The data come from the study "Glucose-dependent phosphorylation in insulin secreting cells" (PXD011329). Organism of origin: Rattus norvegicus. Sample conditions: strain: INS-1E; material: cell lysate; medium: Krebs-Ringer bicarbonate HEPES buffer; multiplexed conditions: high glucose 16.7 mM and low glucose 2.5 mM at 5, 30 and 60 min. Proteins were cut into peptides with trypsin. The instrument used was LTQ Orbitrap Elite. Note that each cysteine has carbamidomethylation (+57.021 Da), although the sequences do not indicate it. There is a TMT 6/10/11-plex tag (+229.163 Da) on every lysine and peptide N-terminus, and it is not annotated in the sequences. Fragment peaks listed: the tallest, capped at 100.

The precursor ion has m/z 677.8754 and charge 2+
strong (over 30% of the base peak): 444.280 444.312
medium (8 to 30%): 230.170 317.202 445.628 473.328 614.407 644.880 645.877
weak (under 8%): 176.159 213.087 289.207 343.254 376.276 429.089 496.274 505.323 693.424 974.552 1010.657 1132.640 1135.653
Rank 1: SPGTM[Oxidation]YPK - 90%
Modifications: oxidation on M5
Chemical formula: C55[13C]8H101N11[15N]2O17S
Calculated monoisotopic mass: 1353.7368 Da
Error: -0.4 ppm
Share of listed intensity explained: 26%
Backbone bonds with an ion: 3 of 7
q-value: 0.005
From protein: CD2-associated protein (Cd2ap, F1LRS8)
Protein positions: 404-411
Residues the ladder does not order: P2-Y6
Fragment assignments: 230.170: cleaved tag, 289.207: a1, 317.202: b1, 376.276: y1, 473.328: y2, 645.877: prec-CH4SO^2, 974.552: y7-CH4SO